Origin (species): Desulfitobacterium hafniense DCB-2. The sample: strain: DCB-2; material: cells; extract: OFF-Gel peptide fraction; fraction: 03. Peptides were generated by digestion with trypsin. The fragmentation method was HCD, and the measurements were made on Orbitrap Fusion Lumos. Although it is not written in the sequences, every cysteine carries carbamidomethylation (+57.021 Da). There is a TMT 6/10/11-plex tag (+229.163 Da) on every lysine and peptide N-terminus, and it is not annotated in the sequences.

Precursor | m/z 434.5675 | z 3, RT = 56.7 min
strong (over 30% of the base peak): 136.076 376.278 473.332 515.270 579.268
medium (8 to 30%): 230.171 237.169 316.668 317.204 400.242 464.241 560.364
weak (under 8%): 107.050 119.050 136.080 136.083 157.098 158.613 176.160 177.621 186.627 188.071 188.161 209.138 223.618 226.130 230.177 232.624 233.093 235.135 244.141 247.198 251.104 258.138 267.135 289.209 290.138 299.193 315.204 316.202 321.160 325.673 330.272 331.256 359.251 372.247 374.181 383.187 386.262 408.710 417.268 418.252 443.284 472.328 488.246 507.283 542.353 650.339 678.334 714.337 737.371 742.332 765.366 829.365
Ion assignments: 376.278 y1 +K, 473.332 y2 +P, 237.169 y2^2, 560.364 y3 +S, 317.204 b1 +S, 464.241 b2 +M(ox), 579.268 b3 +D, 742.332 b4 +Y, 829.365 b5 +S, 359.251 y1-NH3, 542.353 y3-H2O, 400.242 b2-CH4SO, 515.270 b3-CH4SO, 678.334 b4-CH4SO, 765.366 b5-CH4SO, 289.209 a1, 714.337 a4, 233.093 YS-H2O internal, 251.104 YS internal, 136.076 immonium Y, 230.171 intact tag
Candidate sequences: {"SM(ox)DYSPK": "99%"}
Modified residues: oxidation on M2
Molecular formula: C51[13C]8H94N10[15N]2O18S
Theoretical neutral mass: 1300.6739 Da
Bond coverage: 6 of 6
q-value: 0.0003
Protein's organism: Desulfitobacterium hafniense
Observed mass: 1300.681 Da
Order not fixed by the main ion series: none